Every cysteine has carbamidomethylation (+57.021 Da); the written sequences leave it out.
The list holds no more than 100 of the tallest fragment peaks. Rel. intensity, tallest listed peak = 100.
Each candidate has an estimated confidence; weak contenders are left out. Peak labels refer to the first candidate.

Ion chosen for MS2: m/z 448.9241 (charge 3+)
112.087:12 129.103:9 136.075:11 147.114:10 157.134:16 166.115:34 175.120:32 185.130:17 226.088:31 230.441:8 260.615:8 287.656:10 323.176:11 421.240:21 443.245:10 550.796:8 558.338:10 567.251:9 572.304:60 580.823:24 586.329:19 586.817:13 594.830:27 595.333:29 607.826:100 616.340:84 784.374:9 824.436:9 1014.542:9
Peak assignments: 175.120 [y1] | 166.115 [y2²⁺] | 287.656 [y5²⁺] | 323.176 [y6²⁺] | 421.240 [y8²⁺] | 580.823 [y10²⁺] | 616.340 [y11²⁺] | 185.130 [b2] | 1014.542 [b10] | 824.436 [y8-NH3] | 572.304 [y10-NH3²⁺] | 607.826 [y11-NH3²⁺] | 157.134 [a2] | 112.087 [imm. R-NH3] | 136.075 [imm. Y]
Likeliest peptide: LAYRPVAGGERR
Chance of being right: 50%
Could also be: IAYRPVAGGERR - 50%
Precursor neutral mass: 1343.750 Da

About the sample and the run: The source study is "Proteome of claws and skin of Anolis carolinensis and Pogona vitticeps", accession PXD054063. The study's record names Anolis carolinensis and Pogona vitticeps. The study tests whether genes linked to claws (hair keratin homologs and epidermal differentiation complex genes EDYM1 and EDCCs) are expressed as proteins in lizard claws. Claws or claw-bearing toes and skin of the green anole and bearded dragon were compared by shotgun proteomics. Digestion protease: trypsin. Tandem mass spectra were obtained on Orbitrap Exploris 480 by means of HCD fragmentation.